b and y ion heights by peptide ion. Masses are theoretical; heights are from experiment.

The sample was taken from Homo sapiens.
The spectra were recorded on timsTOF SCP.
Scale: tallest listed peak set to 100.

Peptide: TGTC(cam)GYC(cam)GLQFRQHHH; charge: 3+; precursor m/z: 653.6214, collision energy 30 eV
260.124;41.7 b3
293.136;37.0 y2
420.155;41.7 b4
430.195;55.6 y3
558.253;8.3 y4
580.297;50.0 y9²⁺
660.312;33.3 y10²⁺
714.354;44.4 y5
741.844;22.2 y11²⁺
770.355;49.1 y12²⁺
850.370;100.0 y13²⁺
861.423;18.5 y6
900.894;40.7 y14²⁺
902.394;44.4 b15²⁺

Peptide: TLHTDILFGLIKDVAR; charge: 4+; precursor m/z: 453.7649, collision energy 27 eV
345.224;89.1 y3
351.219;100.0 y6²⁺
352.198;23.9 b3
436.272;67.4 y8²⁺
460.251;45.7 y4
471.258;73.9 b8²⁺
509.806;51.1 y9²⁺
568.273;78.3 b5
588.346;60.9 y5
701.430;43.5 y6
871.536;35.9 y8

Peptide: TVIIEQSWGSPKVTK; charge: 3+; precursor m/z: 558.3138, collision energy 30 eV
248.160;55.4 y2
475.324;64.8 y4
556.334;74.3 b5
559.304;91.9 y10²⁺
572.377;98.6 y5
623.825;71.6 y11²⁺
659.409;100.0 y6
716.430;74.3 y7
736.909;81.1 y13²⁺
902.509;93.3 y8
989.541;33.8 y9

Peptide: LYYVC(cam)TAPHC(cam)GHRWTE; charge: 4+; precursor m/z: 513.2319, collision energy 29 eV
249.108;28.7 y2
277.155;22.0 b2
440.218;49.3 b3
473.203;40.7 y7²⁺
539.286;26.3 b4
541.733;47.9 y8²⁺
590.259;100.0 y9²⁺
591.289;13.4 y4
625.778;13.9 y10²⁺
676.302;32.1 y11²⁺
699.317;15.8 b5
728.347;11.0 y5
756.317;20.6 y12²⁺
785.369;14.8 y6
887.383;16.7 y14²⁺
945.400;27.8 y7
1082.458;25.4 y8
1179.511;37.3 y9

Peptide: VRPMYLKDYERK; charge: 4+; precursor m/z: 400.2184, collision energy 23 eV
256.177;34.9 b2
355.677;41.3 y5²⁺
419.725;100.0 y6²⁺
432.257;21.2 y3
476.267;36.0 y7²⁺
484.270;34.9 b4
502.273;27.5 b8²⁺
557.798;47.1 y8²⁺
595.320;11.1 y4
623.318;23.8 y9²⁺
647.333;27.5 b5
710.347;36.5 y5
760.417;25.9 b6
838.442;27.0 y6
951.526;26.5 y7

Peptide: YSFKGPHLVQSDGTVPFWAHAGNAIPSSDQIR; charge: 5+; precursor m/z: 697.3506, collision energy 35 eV
401.706;44.0 y7²⁺
416.262;69.0 y3
618.321;39.0 y5
680.340;70.0 b6
705.353;68.0 y6
759.373;57.0 b14²⁺
802.405;100.0 y7
817.399;21.0 b7
1616.807;24.0 b15

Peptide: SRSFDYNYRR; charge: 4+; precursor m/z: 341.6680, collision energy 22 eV
244.140;71.1 b2
304.667;90.1 y4²⁺
331.172;58.7 b3
386.198;100.0 y5²⁺
443.712;48.8 y6²⁺
478.241;35.5 b4
494.283;43.0 y3
517.246;36.4 y7²⁺
593.268;41.3 b5
595.273;46.3 b9²⁺
608.326;53.7 y4

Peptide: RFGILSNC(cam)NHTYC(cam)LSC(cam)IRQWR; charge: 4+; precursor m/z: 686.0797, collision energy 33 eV
361.198;58.3 y2
394.724;100.0 b7²⁺
474.740;59.5 b8²⁺
489.257;69.0 y3
587.366;63.1 b5
639.813;82.1 y9²⁺
650.814;52.4 b11²⁺
674.398;70.2 b6
721.345;34.5 y10²⁺
771.869;53.6 y11²⁺
788.441;42.8 b7
840.398;26.2 y12²⁺
948.472;46.4 b8
977.435;42.8 y14²⁺
1062.515;61.9 b9

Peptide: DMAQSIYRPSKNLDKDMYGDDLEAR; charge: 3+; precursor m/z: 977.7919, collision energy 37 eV
246.156;10.6 y2
247.075;24.5 b2
318.112;66.0 b3
446.170;31.9 b4
469.714;41.5 y8²⁺
488.283;9.6 y4
603.310;42.6 y5
646.286;63.8 b6
656.796;100.0 y11²⁺
718.337;21.3 y6
770.851;52.1 y13²⁺
775.358;24.5 y7
810.396;57.5 b14²⁺
874.443;38.3 b15²⁺
938.421;19.2 y8
1062.504;77.6 b9
1069.462;34.0 y9
1165.033;71.3 b20²⁺

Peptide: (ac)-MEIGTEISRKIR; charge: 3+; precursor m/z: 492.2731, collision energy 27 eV
303.101;29.9 b2
330.219;19.3 y5²⁺
386.761;35.0 y6²⁺
416.185;14.2 b3
451.283;35.0 y7²⁺
473.206;7.9 b4
501.806;26.4 y8²⁺
530.317;100.0 y9²⁺
586.859;37.8 y10²⁺
651.380;60.3 y11²⁺
659.431;33.9 y5

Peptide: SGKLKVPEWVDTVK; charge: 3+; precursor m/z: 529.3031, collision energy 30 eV
246.181;100.0 y2
257.671;39.4 b5²⁺
273.156;51.9 b3
307.205;55.6 b6²⁺
347.229;54.4 y3
355.732;38.7 b7²⁺
374.205;34.4 y6²⁺
386.240;44.4 b4
420.253;41.9 b8²⁺
462.256;82.5 y4
487.253;56.2 y8²⁺
513.293;34.4 b9²⁺
514.335;30.6 b5
561.324;36.9 y5
562.827;47.5 b10²⁺
613.403;37.5 b6
620.340;49.4 b11²⁺
720.398;31.9 b13²⁺
747.404;29.4 y6
839.499;26.9 b8
973.499;28.1 y8

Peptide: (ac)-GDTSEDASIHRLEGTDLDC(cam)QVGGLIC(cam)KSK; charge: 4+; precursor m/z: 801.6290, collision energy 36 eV
215.066;73.3 b2
316.114;81.2 b3
362.240;52.8 y3
374.723;36.4 y6²⁺
403.146;39.8 b4
431.744;97.7 y8²⁺
481.279;40.9 y9²⁺
522.270;46.6 y4
532.189;38.6 b5
606.268;25.6 b11²⁺
625.323;53.4 y11²⁺
635.354;28.4 y5
647.216;14.8 b6
662.810;19.9 b12²⁺
727.331;19.9 b13²⁺
748.439;33.5 y6
755.842;6.8 b14²⁺
796.892;69.3 y14²⁺
805.460;27.8 y7
806.366;27.3 b15²⁺
862.482;100.0 y8
863.879;31.2 b16²⁺
920.421;21.6 b17²⁺
961.550;21.0 y9
977.935;26.1 b18²⁺
1057.950;31.8 b19²⁺
1121.979;34.7 b20²⁺